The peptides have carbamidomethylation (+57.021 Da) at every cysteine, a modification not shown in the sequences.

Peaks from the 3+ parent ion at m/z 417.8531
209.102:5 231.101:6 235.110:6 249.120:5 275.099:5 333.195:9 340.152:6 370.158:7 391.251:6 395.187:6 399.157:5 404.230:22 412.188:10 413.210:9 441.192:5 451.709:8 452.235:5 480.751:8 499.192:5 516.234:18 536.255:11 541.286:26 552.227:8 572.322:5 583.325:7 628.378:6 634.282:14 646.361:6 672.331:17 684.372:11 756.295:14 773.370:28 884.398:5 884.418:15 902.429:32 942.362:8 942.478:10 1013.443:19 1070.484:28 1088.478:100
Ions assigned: 333.195 y2 +WK, 404.230 y3 +A, 541.286 y4 +H, 672.331 y5 +M, 773.370 y6 +T, 902.429 y7 +E, 451.709 y7²⁺, 516.234 y8²⁺ +E, 1088.478 y9 +G, 884.418 y7-H2O, 1013.443 y8-H2O, 1070.484 y9-H2O, 209.102 int HA, 441.192 int TMHA
Interpretation: YGEETMHAWK
Conf.: confident
Chemical formula: C56H78N14O17S; Precursor mass error: -1.2 ppm; Explained intensity: 63%; Cleavages seen: 8 of 9; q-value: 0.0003; Neutral mass: 1250.537 Da; Order not shown by the fragments: W9-K10

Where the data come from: Species: Oncorhynchus mykiss. Experimental condition: material: posterior intestinal mucosa; treatment: Yersinia ruckeri biotype 2 (A7959-11) bath exposure; time: 3 days post exposure; extract: FASP tryptic digest. Protein digestion was performed with trypsin. Which instrument? TripleTOF 5600.